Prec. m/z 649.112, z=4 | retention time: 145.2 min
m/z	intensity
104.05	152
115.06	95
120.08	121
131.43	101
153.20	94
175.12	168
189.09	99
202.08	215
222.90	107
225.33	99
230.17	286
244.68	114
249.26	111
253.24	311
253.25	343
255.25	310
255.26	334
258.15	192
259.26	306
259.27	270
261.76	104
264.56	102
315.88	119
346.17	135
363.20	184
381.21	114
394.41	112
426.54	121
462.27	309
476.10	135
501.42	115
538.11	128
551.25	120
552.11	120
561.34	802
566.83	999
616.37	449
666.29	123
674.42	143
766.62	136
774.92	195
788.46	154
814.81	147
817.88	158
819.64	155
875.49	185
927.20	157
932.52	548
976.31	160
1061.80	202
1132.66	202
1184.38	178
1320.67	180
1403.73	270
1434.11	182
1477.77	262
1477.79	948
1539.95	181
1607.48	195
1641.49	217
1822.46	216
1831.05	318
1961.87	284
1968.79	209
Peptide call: (+229.16)-K(+229.16)TESIDVMDAIGSNIVVSTR (0.99)
Mods: a TMT 6/10/11-plex tag on the N-terminus and a TMT 6/10/11-plex tag on K1 | Formula: C105[13C]8H195N27[15N]2O37S | Share of listed intensity explained: 45% | Backbone bonds with an ion: 12 of 19 | Neutral mass: 2592.419 Da | Order taken from the database: K1-D6, M8-D9, S18-T19
Matched peaks: 104.05 is imm(M); 175.12 is y1; 189.09 is int. ST; 202.08 is int. SN; 230.17 is cleaved tag; 258.15 is y2-H2O; 346.17 is y3-NH3; 363.20 is y3; 462.27 is y4; 561.34 is y5; 566.83 is b6++; 616.37 is b7++; 674.42 is y6; 774.92 is b10++; 788.46 is y7; 875.49 is y8; 932.52 is y9; 1132.66 is b6; 1477.79 is b9

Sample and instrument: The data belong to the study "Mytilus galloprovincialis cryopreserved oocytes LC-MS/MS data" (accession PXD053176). The analysed material came from Mytilus galloprovincialis. The proteins underwent trypsin digestion. The instrument was LTQ Orbitrap Elite.